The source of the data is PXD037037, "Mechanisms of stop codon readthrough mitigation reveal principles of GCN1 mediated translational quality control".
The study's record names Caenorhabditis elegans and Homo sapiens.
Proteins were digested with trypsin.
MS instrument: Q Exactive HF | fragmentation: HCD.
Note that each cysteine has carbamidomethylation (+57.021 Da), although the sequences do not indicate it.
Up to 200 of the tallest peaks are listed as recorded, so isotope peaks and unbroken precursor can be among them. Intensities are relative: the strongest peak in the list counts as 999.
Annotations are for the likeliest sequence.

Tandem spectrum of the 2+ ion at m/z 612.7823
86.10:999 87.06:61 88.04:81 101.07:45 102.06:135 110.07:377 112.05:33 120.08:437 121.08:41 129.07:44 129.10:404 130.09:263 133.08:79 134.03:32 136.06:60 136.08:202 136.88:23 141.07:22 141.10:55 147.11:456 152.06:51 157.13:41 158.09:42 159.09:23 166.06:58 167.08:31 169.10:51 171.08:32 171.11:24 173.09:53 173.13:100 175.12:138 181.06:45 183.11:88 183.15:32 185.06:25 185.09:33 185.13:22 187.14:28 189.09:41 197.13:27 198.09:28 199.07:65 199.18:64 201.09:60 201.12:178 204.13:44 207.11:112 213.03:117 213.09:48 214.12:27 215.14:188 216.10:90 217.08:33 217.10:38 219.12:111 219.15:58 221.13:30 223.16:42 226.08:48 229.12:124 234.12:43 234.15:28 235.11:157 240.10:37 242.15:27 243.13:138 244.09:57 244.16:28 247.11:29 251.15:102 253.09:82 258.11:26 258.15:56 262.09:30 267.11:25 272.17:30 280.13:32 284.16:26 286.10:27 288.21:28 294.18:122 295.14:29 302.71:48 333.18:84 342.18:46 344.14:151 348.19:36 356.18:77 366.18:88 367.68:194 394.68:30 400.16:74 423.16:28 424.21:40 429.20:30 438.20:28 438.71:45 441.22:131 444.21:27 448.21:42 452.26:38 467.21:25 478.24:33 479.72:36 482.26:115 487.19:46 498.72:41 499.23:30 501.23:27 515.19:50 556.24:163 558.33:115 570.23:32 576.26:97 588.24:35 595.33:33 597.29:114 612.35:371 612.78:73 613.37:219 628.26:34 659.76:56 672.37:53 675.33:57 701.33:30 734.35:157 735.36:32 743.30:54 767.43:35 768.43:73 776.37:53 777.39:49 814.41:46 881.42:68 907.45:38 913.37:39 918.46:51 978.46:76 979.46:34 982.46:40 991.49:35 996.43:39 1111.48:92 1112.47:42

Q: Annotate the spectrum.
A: 147.11 is y1 +K | 294.18 is y2 +F | 482.26 is y4 +ST | 597.29 is y5 +D | 734.35 is y6 +H | 367.68 is y6++ | 881.42 is y7 +F | 441.22 is y7++ | 996.43 is y8 +D | 498.72 is y8++ | 1111.48 is y9 +D | 556.24 is y9++ | 229.12 is b2 +LD | 344.14 is b3 +D | 628.26 is b5 +FH | 743.30 is b6 +D | 129.10 is y1-H2O | 130.09 is y1-NH3 | 913.37 is b8-H2O | 201.12 is a2 | 612.78 is p++ | 171.08 is internal ST-H2O | 189.09 is internal ST | 253.09 is internal HD | 400.16 is internal DFH | 487.19 is internal FHDS | 515.19 is internal DDFH | 86.10 is immonium L/I | 88.04 is immonium D | 110.07 is immonium H | 120.08 is immonium F | 121.08 is immonium F 13C | 735.36 is y6 13C

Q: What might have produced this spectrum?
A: LDDFHDSTFK
Confidence: almost certain, 99%